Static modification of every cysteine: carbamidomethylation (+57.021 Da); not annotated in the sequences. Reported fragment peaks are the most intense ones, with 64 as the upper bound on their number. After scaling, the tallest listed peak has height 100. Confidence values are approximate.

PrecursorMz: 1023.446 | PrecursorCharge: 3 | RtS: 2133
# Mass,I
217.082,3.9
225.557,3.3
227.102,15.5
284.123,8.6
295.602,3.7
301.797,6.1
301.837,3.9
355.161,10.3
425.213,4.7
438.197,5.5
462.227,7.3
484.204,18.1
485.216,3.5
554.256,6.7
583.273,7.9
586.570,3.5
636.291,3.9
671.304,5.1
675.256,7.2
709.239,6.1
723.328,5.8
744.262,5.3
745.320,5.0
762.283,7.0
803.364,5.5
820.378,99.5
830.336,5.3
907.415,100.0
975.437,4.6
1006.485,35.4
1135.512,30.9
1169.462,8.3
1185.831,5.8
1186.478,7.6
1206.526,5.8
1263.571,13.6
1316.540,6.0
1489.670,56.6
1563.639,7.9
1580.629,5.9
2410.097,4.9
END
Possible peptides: {"SETNQDSPNNVEYTPEGAEVSPSSSSNNK": "fairly confident"}
Modifications: none
Elemental formula: C123H190N36O56
Monoisotopic mass: 3067.3126 Da
Bonds covered: 13 of 28
Protein: Uncharacterized protein (SMACR_02742, A0A8S9A590)
Residues: 36-64
Taxon: Sordaria macrospora
Neutral mass: 3067.316 Da
Order taken from the database: S1-E2, T3-D6, P8-V11, E12-T14, P15-E16, G17-A18, S26-K29
Peak annotations:
m/z 462.227: y4
m/z 636.291: y6
m/z 723.328: y7
m/z 820.378: y8
m/z 907.415: y9
m/z 1006.485: y10
m/z 1135.512: y11
m/z 1263.571: y13
m/z 1489.670: y15
m/z 217.082: b2
m/z 675.256: b6
m/z 762.283: b7
m/z 1186.478: b11
m/z 803.364: y8-NH3
m/z 1169.462: b11-NH3
m/z 227.102: PE internal
m/z 284.123: PEG internal
m/z 355.161: PEGA internal
m/z 425.213: PNNV internal
m/z 484.204: PEGAE internal
m/z 554.256: PNNVE internal
m/z 583.273: PEGAEV internal

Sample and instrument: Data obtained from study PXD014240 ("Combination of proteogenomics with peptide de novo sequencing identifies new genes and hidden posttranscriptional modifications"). The sample originates from Sordaria macrospora. Experimental condition: strain: R19027 (wild type); genotype: wild type; genome: PRJNA391581; material: mycelium; time: 7 days; medium: BMM liquid medium; method: trypsin digestion, pH 8. Proteins were proteolysed with trypsin.